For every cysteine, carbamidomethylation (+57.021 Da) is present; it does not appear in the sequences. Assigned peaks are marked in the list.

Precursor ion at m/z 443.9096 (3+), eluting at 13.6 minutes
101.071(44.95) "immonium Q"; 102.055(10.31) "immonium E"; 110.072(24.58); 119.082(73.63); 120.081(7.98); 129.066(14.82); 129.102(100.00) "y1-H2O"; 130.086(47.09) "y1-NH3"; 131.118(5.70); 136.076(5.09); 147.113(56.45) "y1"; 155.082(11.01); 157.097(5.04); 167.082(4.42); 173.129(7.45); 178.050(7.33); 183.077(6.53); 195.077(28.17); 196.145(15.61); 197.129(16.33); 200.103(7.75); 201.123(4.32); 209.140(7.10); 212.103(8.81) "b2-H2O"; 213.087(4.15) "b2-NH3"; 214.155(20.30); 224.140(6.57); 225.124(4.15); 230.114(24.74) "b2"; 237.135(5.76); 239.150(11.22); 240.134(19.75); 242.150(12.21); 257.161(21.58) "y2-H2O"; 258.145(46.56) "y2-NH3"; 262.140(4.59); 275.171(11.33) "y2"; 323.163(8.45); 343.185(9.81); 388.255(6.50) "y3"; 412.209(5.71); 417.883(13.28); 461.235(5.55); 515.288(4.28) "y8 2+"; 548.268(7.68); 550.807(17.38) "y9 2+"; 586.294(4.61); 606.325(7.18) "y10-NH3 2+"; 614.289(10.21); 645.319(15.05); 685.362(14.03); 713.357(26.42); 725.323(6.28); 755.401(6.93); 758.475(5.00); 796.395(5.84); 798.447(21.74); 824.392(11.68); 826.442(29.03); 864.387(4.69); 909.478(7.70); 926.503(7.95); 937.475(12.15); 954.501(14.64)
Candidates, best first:
#1 TQAQEREVIQK [0.80]
#2 QTQALRDELQK [0.20]
Observed mass: 1328.707 Da

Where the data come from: The biological material was derived from Mus musculus. Conditions of this sample: fraction: SAX fraction pH 11. Proteins were proteolysed with trypsin. MS2 fragmentation method: HCD.